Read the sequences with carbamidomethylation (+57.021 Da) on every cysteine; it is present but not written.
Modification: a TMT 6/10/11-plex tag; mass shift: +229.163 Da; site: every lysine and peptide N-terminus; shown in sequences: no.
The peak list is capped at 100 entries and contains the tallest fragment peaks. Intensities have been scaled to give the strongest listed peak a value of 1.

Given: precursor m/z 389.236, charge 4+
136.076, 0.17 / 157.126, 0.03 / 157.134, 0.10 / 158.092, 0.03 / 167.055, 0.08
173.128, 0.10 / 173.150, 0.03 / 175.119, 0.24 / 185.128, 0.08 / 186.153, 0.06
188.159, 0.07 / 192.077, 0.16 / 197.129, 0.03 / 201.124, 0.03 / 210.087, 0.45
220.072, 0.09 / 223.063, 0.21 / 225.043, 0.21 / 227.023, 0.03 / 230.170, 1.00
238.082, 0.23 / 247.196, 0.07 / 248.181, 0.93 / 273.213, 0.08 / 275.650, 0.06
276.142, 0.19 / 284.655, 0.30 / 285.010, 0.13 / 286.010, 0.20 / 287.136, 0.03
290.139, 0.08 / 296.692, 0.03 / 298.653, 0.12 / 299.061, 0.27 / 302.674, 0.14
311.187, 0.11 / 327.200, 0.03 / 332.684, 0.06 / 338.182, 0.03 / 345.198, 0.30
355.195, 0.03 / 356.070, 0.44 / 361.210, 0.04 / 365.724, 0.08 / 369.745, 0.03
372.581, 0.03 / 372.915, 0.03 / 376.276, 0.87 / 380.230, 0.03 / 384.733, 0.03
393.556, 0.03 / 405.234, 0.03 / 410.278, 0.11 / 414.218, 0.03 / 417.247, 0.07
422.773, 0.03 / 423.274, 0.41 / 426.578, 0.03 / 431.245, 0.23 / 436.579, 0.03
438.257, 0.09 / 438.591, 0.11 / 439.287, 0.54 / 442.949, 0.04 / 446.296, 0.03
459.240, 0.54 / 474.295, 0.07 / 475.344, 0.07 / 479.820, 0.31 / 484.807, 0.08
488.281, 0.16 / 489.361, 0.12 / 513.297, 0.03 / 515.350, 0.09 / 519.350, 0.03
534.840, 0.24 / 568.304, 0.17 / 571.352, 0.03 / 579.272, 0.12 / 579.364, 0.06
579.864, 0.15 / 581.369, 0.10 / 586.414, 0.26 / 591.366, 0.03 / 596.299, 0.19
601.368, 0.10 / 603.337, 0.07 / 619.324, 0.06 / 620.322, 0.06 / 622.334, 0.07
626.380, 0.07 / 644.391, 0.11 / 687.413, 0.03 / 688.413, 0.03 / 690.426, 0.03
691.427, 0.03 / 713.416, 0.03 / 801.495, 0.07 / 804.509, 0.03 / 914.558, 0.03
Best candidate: DNHLAIERK - 85%
Mods: only the fixed ones
Backbone bonds with an ion: 5 of 8
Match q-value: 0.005
Protein: Band 4.1-like protein 1 (EPB41L1, Q9H4G0)
Location: 596-604
Taxon: Homo sapiens
Ions assigned: whole tag at 230.170 | y1 at 376.276 | b2 at 459.240 | y5++ at 423.274 | y6++ at 479.820 | b1 at 345.198 | a2 at 431.245 | b3 at 596.299 | a3 at 568.304 | b3++ at 298.653 | b3-NH3 at 579.272 | y3-NH3 at 644.391 | y2-NH3 at 515.350 | b3-NH3++ at 290.139 | p-H2O++++ at 384.733 | b4++ at 355.195 | b8+++ at 393.556

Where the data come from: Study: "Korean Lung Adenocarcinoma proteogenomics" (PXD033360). Origin (species): Homo sapiens. Conditions of this sample: material: lung tissue; clinical group: never-smoker lung adenocarcinoma without EGFR or ALK alteration; extract: tryptic peptides, high-pH reversed-phase fraction, global proteome; fraction: 11. Proteolysis was carried out with trypsin. Mass spectrometer: Q Exactive. Fragmentation method: HCD.